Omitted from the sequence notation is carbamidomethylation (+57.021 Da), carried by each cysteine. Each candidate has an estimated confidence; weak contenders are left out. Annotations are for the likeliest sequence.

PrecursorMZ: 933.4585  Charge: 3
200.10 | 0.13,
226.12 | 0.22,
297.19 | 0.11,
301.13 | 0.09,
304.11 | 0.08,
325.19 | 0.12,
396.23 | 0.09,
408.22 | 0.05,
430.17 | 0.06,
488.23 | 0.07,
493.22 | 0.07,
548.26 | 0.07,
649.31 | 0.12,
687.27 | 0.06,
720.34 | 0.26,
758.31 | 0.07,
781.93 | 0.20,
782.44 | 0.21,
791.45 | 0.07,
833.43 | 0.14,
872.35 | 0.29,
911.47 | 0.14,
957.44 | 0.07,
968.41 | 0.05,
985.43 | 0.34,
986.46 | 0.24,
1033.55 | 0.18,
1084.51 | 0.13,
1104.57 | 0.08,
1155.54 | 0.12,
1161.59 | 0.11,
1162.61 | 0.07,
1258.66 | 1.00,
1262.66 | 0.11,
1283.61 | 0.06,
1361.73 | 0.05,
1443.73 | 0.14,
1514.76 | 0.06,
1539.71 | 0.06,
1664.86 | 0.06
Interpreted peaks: 548.26 is y5, 649.31 is y6, 720.34 is y7, 833.43 is y8, 1033.55 is y10, 1104.57 is y11, 1258.66 is y13, 1443.73 is y15, 1514.76 is y16, 301.13 is b2, 430.17 is b3, 687.27 is b5, 758.31 is b6, 968.41 is b8-H2O, 200.10 is AQ internal, 226.12 is QP internal, 325.19 is PGAV internal
Proposed sequence: YHEQEAS(fo)IVAQAGQPGAVTIATNMAGR
Est. probability: 85%
Modifications: formylation on S7
Elemental formula: C118H188N36O41S
Calculated mass: 2797.3453 Da
Precursor error: +3.0 ppm
Share of listed intensity explained: 50%
Backbone bonds with an ion: 13 of 26
Source protein: Protein translocase subunit SecA (secA, A0A1I7NS47)
Protein positions: 519-545
Observed mass: 2797.354 Da
Stretches of unproven order: Y1-H2, Q4-E5, S7-Q11, G13-Q14, P15-G16, V18-T19, N23-R27

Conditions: The sample is from Hyphomicrobium sp. MC8b. Recorded for this sample: strain: MC8b; material: cells; medium: mineral minimal medium; time: exponential phase; genome: PRJEB40967. Protease: trypsin. Measured on Q Exactive HF.